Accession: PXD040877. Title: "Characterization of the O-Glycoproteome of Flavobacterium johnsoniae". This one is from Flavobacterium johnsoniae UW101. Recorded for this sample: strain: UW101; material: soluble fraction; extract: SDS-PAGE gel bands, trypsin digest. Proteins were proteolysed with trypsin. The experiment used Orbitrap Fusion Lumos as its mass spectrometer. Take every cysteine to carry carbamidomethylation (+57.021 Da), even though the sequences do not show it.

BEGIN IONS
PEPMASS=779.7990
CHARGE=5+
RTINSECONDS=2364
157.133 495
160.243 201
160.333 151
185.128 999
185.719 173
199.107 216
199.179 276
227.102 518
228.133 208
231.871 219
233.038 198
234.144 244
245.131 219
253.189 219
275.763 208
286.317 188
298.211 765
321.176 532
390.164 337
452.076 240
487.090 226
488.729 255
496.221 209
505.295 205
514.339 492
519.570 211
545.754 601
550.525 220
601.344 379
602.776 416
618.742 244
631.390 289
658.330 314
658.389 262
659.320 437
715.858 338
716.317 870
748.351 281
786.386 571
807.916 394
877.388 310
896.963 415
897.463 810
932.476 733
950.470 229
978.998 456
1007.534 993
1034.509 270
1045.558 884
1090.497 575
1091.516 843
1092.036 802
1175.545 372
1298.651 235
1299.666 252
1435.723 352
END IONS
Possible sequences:
* LALLNPNVHYHEVNVPEYPLFHYQPYELALSSK | 90%
Modified residues: none; Elemental formula: C184H268N44O50; Precursor error: -5.0 ppm; Share of listed intensity explained: 40%; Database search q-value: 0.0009; From protein: Candidate alpha-glycosyltransferase Glycosyltransferase family 4 (Fjoh_4580, A5FB42); Protein positions: 43-75; Taxon: Flavobacterium johnsoniae; Measured neutral mass: 3893.959 Da
Fragment assignments: 157.13 a2, 185.13 b2, 234.14 y2, 298.21 b3, 321.18 y3, 390.16 PEY internal, 505.30 y5, 658.33 PLFHY internal, 748.35 PNVHYH internal, 786.39 PLFHYQ internal, 807.92 b14(2+), 896.96 y15(2+), 897.46 b16-NH3(2+), 1007.53 y9, 1034.51 y17-NH3(2+), 1092.04 b19-NH3(2+), 1298.65 y11, 1435.72 y12